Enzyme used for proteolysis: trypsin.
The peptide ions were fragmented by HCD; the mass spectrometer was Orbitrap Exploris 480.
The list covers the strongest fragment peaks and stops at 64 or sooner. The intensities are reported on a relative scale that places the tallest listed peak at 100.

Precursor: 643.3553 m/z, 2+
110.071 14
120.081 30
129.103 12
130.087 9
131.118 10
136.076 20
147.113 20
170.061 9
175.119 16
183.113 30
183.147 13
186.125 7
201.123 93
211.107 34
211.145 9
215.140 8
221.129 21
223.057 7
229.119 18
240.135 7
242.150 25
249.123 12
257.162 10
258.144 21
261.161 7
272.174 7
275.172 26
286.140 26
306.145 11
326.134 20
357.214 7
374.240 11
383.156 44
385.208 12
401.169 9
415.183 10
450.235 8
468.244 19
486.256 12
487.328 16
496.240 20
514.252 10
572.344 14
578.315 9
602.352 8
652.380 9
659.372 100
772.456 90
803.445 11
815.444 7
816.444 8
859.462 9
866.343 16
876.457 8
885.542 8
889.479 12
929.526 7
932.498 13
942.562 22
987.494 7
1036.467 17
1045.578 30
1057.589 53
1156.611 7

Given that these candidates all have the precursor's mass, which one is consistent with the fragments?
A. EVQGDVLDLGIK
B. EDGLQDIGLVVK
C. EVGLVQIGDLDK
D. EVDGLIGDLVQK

D; EVDGLIGDLVQK.

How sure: secure, 99%
Fragment assignments:
129.103 → y1-H2O
130.087 → y1-NH3
147.113 → y1
201.123 → a2
211.107 → b2-H2O
229.119 → b2
257.162 → y2-H2O
258.144 → y2-NH3
275.172 → y2
286.140 → internal-DGL
326.134 → b3-H2O
357.214 → y3-NH3
374.240 → y3
383.156 → b4-H2O
385.208 → internal-VDGL
401.169 → b4
486.256 → a5
487.328 → y4
496.240 → b5-H2O
514.252 → b5
602.352 → y5
659.372 → y6
772.456 → y7
885.542 → y8
942.562 → y9
1057.589 → y10